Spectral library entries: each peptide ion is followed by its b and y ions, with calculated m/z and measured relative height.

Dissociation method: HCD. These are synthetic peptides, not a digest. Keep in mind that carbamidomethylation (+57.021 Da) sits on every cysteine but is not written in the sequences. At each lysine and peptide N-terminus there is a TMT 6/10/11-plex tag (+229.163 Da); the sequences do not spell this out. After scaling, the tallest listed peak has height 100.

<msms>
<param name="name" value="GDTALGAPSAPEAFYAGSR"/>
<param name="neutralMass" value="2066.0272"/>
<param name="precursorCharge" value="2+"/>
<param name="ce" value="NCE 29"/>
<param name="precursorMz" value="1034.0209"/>
<productMz>175.119 287.192 319.172 390.210 402.219 503.266 553.273 574.303 687.387 700.341 744.409 771.378 815.446 997.474 999.531 1068.511 1070.568 1155.543 1252.596 1296.663 1323.633 1380.654 1493.738 1514.769 1564.775 1665.823 1892.923</productMz>
<abundance>9 4 5 4 38 19 7 38 42 6 45 20 89 29 9 6 26 4 100 10 17 55 20 4 13 21 4</abundance>
<assignment>"y1" "b1" "y3" "y4" "b2" "b3" "y5" "b4" "b5" "y6" "b6" "y7" "b7" "y9" "b9" "y10" "b10" "y11" "y12" "b12" "y13" "y14" "y15" "b14" "y16" "y17" "b18"</assignment>
</msms>

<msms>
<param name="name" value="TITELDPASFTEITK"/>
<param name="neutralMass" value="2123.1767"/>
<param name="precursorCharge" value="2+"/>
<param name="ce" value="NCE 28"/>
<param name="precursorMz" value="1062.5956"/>
<productMz>331.218 376.276 444.302 477.323 545.350 590.407 611.848 674.392 719.450 787.476 820.498 902.503 967.566 1054.598 1070.593 1125.635 1157.625 1222.688 1304.694 1337.715 1450.799 1534.784 1579.842 1680.889</productMz>
<abundance>10 11 13 13 7 10 1 17 3 18 6 100 3 7 5 2 1 79 2 15 8 3 3 3</abundance>
<assignment>"b1" "y1" "b2" "y2" "b3" "y3" "y9^2" "b4" "y4" "b5" "y5" "b6" "y6" "y7" "b8" "y8" "b9" "y9" "b10" "y10" "y11" "b12" "y12" "y13"</assignment>
</msms>

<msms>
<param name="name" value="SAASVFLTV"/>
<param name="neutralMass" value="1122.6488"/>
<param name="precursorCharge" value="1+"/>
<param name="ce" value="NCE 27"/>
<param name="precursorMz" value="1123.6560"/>
<productMz>317.202 388.239 459.276 546.308 645.377 792.445 905.529 1006.577</productMz>
<abundance>6 12 24 36 86 94 100 53</abundance>
<assignment>"b1" "b2" "b3" "b4" "b5" "b6" "b7" "b8"</assignment>
</msms>

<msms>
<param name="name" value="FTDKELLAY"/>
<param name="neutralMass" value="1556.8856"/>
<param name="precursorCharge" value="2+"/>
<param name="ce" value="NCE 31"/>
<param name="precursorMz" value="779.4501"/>
<productMz>182.081 253.118 377.239 475.789 478.286 540.310 540.811 593.313 596.853 653.395 688.913 965.587 1079.614 1080.614 1181.661 1192.698</productMz>
<abundance>2 2 7 4 2 37 10 25 65 100 75 11 2 2 5 2</abundance>
<assignment>"y1" "y2" "b1" "b4^2" "b2" "b5^2" "y7^2" "b3" "b6^2" "b7^2" "b8^2" "y6" "b5" "y7" "y8" "b6"</assignment>
</msms>

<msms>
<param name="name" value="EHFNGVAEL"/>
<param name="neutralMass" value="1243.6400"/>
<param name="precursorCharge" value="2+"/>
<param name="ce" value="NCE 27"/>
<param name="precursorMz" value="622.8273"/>
<productMz>132.102 261.145 332.182 359.213 379.195 407.706 457.240 488.271 492.759 496.272 557.280 602.314 643.340 757.383 814.405 913.473 984.510 1113.553</productMz>
<abundance>3 6 10 2 12 89 85 2 100 10 95 1 8 7 6 17 10 1</abundance>
<assignment>"y1" "y2" "y3" "b1" "b4^2" "b5^2" "b6^2" "y5" "b7^2" "b2" "b8^2" "y6" "b3" "b4" "b5" "b6" "b7" "b8"</assignment>
</msms>

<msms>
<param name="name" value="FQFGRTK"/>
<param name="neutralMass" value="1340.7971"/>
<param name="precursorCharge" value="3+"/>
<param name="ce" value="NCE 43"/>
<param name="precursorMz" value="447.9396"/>
<productMz>345.727 376.276 377.239 419.261 433.248 477.323 483.290 505.297 652.366 690.446 709.387 837.514 965.573 966.536</productMz>
<abundance>6 79 81 12 12 91 16 100 16 2 17 3 3 3</abundance>
<assignment>"y4^2" "y1" "b1" "y5^2" "b5^2" "y2" "y6^2" "b2" "b3" "y4" "b4" "y5" "y6" "b6"</assignment>
</msms>

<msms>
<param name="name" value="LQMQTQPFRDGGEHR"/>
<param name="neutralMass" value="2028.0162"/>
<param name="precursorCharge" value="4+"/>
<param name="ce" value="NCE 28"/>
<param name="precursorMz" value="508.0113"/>
<productMz>175.119 312.178 343.254 357.509 471.313 487.234 535.760 555.263 599.789 602.353 650.313 670.290 714.342 730.412 779.863 831.460</productMz>
<abundance>8 8 5 5 42 2 100 2 15 18 40 1 7 7 1 2</abundance>
<assignment>"y1" "y2" "b1" "y9^3" "b2" "y8^2" "y9^2" "y5" "y10^2" "b3" "y11^2" "y6" "y12^2" "b4" "y13^2" "b5"</assignment>
</msms>

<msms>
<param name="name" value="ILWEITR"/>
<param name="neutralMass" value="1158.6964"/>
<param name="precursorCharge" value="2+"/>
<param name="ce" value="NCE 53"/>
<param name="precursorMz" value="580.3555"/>
<productMz>175.119 276.167 343.254 389.251 456.338 518.293 642.418 704.373 771.460 817.457</productMz>
<abundance>71 12 100 14 70 2 17 4 10 3</abundance>
<assignment>"y1" "y2" "b1" "y3" "b2" "y4" "b3" "y5" "b4" "y6"</assignment>
</msms>

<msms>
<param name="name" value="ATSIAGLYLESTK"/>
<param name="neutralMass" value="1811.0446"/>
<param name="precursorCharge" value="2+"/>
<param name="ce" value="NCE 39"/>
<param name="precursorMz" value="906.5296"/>
<productMz>301.207 376.276 402.255 477.323 489.287 564.355 602.371 673.408 693.398 730.430 806.482 843.514 969.545 1006.577 1082.630 1119.661 1139.651 1210.688 1248.704 1323.772 1410.804 1511.852</productMz>
<abundance>63 63 48 34 100 60 57 42 29 59 21 38 18 19 3 5 12 10 5 2 1 1</abundance>
<assignment>"b1" "y1" "b2" "y2" "b3" "y3" "b4" "b5" "y4" "b6" "y5" "b7" "y6" "b8" "y7" "b9" "y8" "y9" "b10" "y10" "y11" "y12"</assignment>
</msms>

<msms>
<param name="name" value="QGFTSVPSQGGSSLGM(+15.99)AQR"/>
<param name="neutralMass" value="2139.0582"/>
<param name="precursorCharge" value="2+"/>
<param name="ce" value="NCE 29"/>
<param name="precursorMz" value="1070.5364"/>
<productMz>175.119 303.178 358.229 374.215 415.250 521.250 562.319 578.271 663.366 750.398 778.388 849.467 979.463 1033.552 1107.521 1161.610 1194.553 1218.632 1275.653 1291.606 1362.685 1390.674 1449.717 1477.706 1562.801 1578.754 1619.823 1782.844 1965.954</productMz>
<abundance>14 3 28 6 12 1 26 3 22 50 2 100 8 5 2 10 2 2 4 66 4 5 3 7 5 6 2 6 2</abundance>
<assignment>"y1" "y2" "b1" "y3" "b2" "y4" "b3" "y5" "b4" "b5" "y7" "b6" "y10" "b8" "y11" "b9" "y12" "b10" "b11" "y13" "b12" "y14" "b13" "y15" "b14" "y16" "b15" "y18" "b18"</assignment>
</msms>

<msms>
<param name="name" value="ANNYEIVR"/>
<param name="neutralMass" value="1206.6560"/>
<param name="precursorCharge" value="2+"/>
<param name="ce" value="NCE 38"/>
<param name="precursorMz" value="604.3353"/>
<productMz>175.119 274.187 301.207 387.271 415.250 516.314 529.293 679.377 692.357 793.420 821.399 907.463 934.483 1033.552</productMz>
<abundance>100 9 18 30 11 5 47 7 25 16 94 16 32 13</abundance>
<assignment>"y1" "y2" "b1" "y3" "b2" "y4" "b3" "y5" "b4" "y6" "b5" "y7" "b6" "b7"</assignment>
</msms>

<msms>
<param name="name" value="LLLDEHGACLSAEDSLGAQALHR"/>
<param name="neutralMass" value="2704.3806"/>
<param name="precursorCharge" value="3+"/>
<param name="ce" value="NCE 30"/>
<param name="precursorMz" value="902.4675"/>
<productMz>175.119 312.178 343.254 425.262 456.338 475.779 496.299 504.290 539.808 569.422 619.824 624.358 676.366 684.449 695.395 719.882 752.416 755.400 813.492 819.922 865.500 877.435 878.426 920.951 946.955 950.551 952.532 977.493 1006.004 1007.572 1011.477 1041.522 1067.559 1078.609 1105.552 1125.532 1141.070 1196.602 1197.612 1238.640 1266.142 1267.639 1354.671 1467.755 1627.786 1698.823 1755.844</productMz>
<abundance>35 14 15 9 11 38 12 79 66 10 100 10 29 71 12 33 61 12 63 22 20 38 10 26 9 22 58 6 8 12 11 6 43 14 6 4 12 45 24 11 10 57 80 20 21 6 12</abundance>
<assignment>"y1" "y2" "b1" "y3" "b2" "b6^2" "y4" "b7^2" "b8^2" "b3" "b9^2" "y5" "b10^2" "b4" "y6" "b11^2" "y7" "b12^2" "b5" "b13^2" "y8" "b14^2" "y17^2" "b15^2" "y18^2" "b6" "y9" "b16^2" "b17^2" "b7" "y19^2" "b18^2" "y10" "b8" "b19^2" "y21^2" "b20^2" "y11" "b21^2" "b9" "b22^2" "y12" "y13" "y14" "y15" "y16" "y17"</assignment>
</msms>

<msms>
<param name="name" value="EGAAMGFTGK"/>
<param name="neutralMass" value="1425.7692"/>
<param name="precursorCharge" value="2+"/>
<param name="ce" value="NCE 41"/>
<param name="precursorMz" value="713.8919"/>
<productMz>359.213 376.276 416.234 433.297 487.271 534.345 558.308 681.413 689.349 738.435 746.370 869.475 893.439 940.512 994.487 1011.549 1051.508 1068.571</productMz>
<abundance>55 46 59 46 100 36 89 15 34 34 39 18 14 15 6 4 5 11</abundance>
<assignment>"b1" "y1" "b2" "y2" "b3" "y3" "b4" "y4" "b5" "y5" "b6" "y6" "b7" "y7" "b8" "y8" "b9" "y9"</assignment>
</msms>

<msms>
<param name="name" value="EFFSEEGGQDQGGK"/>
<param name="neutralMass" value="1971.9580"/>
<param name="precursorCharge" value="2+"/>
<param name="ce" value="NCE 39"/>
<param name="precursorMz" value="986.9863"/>
<productMz>359.213 376.276 433.297 490.319 506.281 618.377 653.350 733.404 740.382 861.463 869.424 918.484 975.506 998.467 1055.488 1104.548 1112.510 1233.591 1240.568 1320.623 1355.595 1467.691 1483.654 1540.675 1614.760</productMz>
<abundance>100 28 28 43 60 63 41 19 27 5 30 10 30 24 12 14 7 8 8 13 23 7 5 2 7</abundance>
<assignment>"b1" "y1" "y2" "y3" "b2" "y4" "b3" "y5" "b4" "y6" "b5" "y7" "y8" "b6" "b7" "y9" "b8" "y10" "b9" "y11" "b10" "y12" "b11" "b12" "y13"</assignment>
</msms>